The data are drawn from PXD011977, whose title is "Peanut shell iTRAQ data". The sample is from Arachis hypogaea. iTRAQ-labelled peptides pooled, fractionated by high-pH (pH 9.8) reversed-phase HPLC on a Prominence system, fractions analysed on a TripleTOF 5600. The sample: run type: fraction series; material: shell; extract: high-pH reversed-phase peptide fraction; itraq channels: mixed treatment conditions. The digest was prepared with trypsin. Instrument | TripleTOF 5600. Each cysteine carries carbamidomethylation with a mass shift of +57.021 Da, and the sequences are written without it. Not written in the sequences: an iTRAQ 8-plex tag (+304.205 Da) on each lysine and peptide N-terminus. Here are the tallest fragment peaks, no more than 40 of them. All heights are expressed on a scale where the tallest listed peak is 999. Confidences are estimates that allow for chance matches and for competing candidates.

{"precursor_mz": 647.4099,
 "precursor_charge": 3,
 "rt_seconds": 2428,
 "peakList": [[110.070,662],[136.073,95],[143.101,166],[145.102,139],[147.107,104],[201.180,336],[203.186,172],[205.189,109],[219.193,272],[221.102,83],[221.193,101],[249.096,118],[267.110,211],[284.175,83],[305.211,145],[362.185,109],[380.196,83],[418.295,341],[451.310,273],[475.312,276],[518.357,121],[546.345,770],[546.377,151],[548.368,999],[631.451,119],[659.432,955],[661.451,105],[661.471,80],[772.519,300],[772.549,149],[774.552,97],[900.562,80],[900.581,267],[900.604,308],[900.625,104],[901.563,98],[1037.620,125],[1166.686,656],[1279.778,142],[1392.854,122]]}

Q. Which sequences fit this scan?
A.
1. LGALLQHEIIPK 0.99

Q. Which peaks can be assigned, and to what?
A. 110.07 -> immonium H, 249.10 -> int(HE-H2O), 267.11 -> int(HE), 305.21 -> tag ion, 418.30 -> b1, 451.31 -> y1, 475.31 -> b2, 518.36 -> a3, 546.35 -> b3, 548.37 -> y2, 659.43 -> b4, 661.45 -> y3, 772.52 -> b5, 774.55 -> y4, 900.58 -> b6, 1166.69 -> b8, 1279.78 -> b9, 1392.85 -> b10

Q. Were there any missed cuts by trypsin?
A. Missed sites: 0.

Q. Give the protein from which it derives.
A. Mitochondrial outer membrane protein porin (Ahy_B05g079689, A0A444ZAL2), residues 275 to 286; it is shared, with other genes numbering 1.